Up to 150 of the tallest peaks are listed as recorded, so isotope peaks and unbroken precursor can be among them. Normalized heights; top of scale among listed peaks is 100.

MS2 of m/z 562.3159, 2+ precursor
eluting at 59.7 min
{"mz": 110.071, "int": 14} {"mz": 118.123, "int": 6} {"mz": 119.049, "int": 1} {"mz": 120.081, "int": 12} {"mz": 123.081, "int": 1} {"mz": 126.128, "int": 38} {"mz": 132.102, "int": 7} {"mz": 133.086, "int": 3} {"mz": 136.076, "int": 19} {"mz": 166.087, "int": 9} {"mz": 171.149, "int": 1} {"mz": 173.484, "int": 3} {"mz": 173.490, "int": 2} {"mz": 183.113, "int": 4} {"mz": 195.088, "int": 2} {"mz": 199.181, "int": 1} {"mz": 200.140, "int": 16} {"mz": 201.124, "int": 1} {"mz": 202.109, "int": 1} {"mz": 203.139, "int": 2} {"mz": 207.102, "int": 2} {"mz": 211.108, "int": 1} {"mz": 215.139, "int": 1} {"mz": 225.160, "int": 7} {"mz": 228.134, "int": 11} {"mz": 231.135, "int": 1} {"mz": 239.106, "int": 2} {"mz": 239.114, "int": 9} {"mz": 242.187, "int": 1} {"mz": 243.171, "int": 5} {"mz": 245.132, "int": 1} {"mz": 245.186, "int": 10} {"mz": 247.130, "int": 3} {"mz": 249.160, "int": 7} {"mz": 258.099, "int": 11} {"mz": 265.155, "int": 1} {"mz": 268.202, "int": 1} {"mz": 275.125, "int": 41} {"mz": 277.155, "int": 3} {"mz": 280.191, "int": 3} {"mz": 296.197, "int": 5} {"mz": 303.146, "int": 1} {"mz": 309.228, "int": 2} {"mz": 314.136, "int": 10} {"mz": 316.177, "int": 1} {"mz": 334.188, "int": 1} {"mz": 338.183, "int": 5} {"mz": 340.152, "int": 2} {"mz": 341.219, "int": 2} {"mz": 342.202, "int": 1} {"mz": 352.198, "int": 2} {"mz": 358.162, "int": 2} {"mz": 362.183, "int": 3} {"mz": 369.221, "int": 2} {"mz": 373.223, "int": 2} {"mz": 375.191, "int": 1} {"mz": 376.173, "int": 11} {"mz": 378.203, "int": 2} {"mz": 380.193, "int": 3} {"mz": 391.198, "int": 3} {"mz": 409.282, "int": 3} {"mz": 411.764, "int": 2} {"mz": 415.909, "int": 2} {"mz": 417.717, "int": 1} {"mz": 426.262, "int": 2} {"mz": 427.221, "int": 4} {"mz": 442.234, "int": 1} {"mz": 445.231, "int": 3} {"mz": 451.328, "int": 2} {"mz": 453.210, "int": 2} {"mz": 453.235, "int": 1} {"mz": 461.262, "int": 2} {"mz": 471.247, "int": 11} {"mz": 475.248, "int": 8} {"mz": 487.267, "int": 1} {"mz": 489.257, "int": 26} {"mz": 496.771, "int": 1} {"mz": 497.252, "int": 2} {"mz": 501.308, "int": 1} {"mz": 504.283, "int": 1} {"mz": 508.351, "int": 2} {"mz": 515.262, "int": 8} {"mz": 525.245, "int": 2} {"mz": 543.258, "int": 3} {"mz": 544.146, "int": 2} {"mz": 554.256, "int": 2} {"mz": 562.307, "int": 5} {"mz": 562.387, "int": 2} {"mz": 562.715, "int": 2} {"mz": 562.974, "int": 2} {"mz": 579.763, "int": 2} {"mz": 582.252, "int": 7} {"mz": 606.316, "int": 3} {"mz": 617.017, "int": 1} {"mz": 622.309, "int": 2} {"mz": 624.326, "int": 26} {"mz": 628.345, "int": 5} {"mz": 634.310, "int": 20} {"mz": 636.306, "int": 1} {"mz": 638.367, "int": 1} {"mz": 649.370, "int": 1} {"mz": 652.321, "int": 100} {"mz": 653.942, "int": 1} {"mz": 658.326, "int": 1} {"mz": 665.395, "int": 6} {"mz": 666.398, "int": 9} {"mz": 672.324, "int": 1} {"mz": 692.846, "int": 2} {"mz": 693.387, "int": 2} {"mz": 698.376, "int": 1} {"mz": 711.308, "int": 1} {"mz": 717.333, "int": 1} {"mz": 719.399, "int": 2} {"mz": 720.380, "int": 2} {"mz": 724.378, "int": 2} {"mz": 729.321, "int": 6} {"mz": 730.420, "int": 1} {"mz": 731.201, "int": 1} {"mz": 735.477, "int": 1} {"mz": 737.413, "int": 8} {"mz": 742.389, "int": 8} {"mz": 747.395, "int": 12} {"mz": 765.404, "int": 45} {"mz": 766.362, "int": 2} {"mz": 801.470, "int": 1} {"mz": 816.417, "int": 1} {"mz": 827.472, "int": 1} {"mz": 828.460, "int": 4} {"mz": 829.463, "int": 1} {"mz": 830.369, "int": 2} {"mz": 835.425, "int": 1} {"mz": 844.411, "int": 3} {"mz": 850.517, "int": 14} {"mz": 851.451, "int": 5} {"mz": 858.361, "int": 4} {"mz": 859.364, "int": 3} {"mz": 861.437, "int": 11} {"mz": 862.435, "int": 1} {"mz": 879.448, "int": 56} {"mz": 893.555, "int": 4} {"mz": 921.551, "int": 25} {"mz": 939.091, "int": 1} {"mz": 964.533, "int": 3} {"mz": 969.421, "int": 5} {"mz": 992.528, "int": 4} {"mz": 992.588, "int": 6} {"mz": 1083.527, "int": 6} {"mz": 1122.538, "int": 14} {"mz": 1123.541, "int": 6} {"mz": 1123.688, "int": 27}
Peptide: HHTLYINLI
Match confidence: high
Chemical formula: C53H82N14O13
Mass error: -1.2 ppm
Share of listed intensity explained: 54%
Cleavages seen: 7 of 8
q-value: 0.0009
Source protein: Protein AAR2 homolog (AAR2, Q9Y312)
Location: 291-299
Organism: Homo sapiens
Observed mass: 1122.617 Da
Peak labels: 132.102 y(1) | 245.186 y(2) | 275.125 b(2) | 376.173 b(3) | 489.257 b(4) | 245.132 b(4)^2 | 652.321 b(5) | 765.404 b(6) | 879.448 b(7) | 992.528 b(8) | 496.771 b(8)^2 | 341.219 y(3)-H2O | 342.202 y(3)-NH3 | 358.162 b(3)-H2O | 471.247 b(4)-H2O | 634.310 b(5)-H2O | 747.395 b(6)-H2O | 861.437 b(7)-H2O | 247.130 a(2) | 461.262 a(4) | 624.326 a(5) | 737.413 a(6) | 851.451 a(7) | 964.533 a(8) | 200.140 int. IN-CO | 215.139 int. TL | 228.134 int. IN | 239.114 int. HT | 249.160 int. LY-CO | 277.155 int. LY | 334.188 int. HTL-H2O | 352.198 int. HTL | 378.203 int. TLY | 391.198 int. YIN | 504.283 int. LYIN | 515.262 int. HTLY | 110.071 imm. H | 136.076 imm. Y | 862.435 b(7)-H2O iso1

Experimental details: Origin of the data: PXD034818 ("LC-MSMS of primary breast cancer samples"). The material is from Homo sapiens. MHC I-associated peptides were eluted from fresh frozen tumours, labelled with TMTzero and desalted on C18. They were analysed by nanoLC (C18, 90 min gradient) on an Orbitrap Fusion with HCD MS/MS. Recorded for this sample: material: primary breast tumour tissue; clinical group: breast cancer; treatment: none (no chemotherapy before resection); extract: MHC class I-associated peptides. There was no protease digestion in this experiment. Instrument for these spectra: Orbitrap Fusion.